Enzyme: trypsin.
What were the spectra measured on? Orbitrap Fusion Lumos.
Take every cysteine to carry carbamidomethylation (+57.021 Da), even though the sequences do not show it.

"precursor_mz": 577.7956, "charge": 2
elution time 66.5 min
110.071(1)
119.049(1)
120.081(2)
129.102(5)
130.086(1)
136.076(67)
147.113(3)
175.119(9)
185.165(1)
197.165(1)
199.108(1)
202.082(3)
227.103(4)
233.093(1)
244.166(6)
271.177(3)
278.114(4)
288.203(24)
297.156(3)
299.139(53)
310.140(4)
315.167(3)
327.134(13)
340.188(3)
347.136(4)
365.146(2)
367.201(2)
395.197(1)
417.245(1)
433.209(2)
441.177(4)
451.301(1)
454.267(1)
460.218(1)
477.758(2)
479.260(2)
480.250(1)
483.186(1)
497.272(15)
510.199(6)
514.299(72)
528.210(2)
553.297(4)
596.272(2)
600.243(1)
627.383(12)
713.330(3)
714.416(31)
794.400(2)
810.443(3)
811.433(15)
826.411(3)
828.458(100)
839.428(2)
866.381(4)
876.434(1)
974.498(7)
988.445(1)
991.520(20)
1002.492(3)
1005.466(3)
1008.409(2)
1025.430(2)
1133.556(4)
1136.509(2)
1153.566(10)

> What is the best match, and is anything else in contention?
1. YYNSIPELR [confident]

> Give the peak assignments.
y7 828.458
y4 514.299
imm. Y 136.076
a2 299.139
y6 714.416
y2 288.203
y8 991.520
y4-17 497.272
y7-17 811.433
b2 327.134
y5 627.383
y1 175.119
y8-17 974.498
b4-18 510.199
int. YN 278.114
int. YNS-18 347.136
b3 441.177
int. PE 227.103
int. NSI 315.167
int. IPE 340.188
y2-17 271.177
y7-18 810.443
int. NS 202.082
int. NSI-18 297.156
int. YNS 365.146
b4 528.210
y3 417.245
int. PE-28 199.108

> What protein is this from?
Alpha-1,4 glucan phosphorylase (g.41784, A0A1B6GWD3, Cuerna arida), residues 100 to 108.

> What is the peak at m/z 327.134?
It is b2 at m/z 327.134: the first 2 residues (YY), charge 1+.

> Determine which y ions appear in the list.
y1, y2, y3, y4, y5, y6, y7 and y8.